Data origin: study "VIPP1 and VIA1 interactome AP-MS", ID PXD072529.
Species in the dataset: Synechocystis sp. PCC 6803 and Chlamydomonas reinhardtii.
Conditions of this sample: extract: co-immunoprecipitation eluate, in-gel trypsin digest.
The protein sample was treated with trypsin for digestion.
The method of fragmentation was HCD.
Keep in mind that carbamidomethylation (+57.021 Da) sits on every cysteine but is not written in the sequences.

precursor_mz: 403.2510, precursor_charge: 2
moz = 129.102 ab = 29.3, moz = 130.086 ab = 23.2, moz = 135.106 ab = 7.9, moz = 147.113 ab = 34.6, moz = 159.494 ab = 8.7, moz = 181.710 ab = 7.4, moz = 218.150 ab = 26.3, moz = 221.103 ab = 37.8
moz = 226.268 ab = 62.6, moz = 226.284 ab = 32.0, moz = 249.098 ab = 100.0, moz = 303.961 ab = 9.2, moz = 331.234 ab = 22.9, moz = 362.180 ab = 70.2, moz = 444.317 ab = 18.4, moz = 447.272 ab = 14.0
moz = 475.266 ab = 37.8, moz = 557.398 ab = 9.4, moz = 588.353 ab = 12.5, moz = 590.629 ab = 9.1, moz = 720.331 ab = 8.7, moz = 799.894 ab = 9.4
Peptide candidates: {"[-18.0106]-EHILLAK": "moderate, 70%"}
Peak assignments:
y1-H2O+	129.102
y1-NH3+	130.086
y1+	147.113
y2+	218.150
a2+	221.103
b2+	249.098
y3+	331.234
b3+	362.180
y4+	444.317
a4+	447.272
b4+	475.266
y5+	557.398
b5+	588.353